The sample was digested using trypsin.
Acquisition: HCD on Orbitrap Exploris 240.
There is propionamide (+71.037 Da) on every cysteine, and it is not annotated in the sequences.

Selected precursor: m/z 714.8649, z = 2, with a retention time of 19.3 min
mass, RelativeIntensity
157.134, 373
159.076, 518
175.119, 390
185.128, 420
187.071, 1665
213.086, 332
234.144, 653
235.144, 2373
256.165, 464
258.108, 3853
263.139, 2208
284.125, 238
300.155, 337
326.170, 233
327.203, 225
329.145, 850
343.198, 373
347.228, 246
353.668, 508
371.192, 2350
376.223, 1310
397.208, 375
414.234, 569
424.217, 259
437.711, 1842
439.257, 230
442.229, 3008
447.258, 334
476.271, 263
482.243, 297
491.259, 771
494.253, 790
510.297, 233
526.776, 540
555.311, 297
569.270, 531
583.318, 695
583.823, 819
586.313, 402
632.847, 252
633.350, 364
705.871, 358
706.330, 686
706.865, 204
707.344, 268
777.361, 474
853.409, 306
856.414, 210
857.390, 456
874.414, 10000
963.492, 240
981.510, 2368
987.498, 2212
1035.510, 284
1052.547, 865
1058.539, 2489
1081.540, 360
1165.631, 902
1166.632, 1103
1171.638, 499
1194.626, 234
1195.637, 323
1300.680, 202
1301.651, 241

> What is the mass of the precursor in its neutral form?
1427.715 Da, obtained as 2 × (m/z − 1.00728).

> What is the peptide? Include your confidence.
* DAALALPAHSYSGR: 0.99

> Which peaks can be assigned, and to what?
  175.119 y1+ +R
  569.270 y5+
  706.330 y6+ +H
  777.361 y7+ +A
  874.414 y8+ +P
  437.711 y8++
  987.498 y9+ +L
  494.253 y9++
  1058.539 y10+ +A
  586.313 y11++ +L
  187.071 b2+ +DA
  258.108 b3+ +A
  371.192 b4+ +L
  442.229 b5+ +A
  555.311 b6+ +L
  856.414 y8-H2O+
  857.390 y8-NH3+
  424.217 b5-H2O+
  159.076 a2+
  343.198 a4+
  414.234 a5+
  157.134 internal AL-CO
  185.128 internal AL
  256.165 internal AAL
  327.203 internal AALA

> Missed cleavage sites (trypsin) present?
No, none.

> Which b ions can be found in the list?
b2, b3, b4, b5 and b6.

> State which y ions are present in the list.
y1, y5, y6, y7, y8, y9, y10 and y11.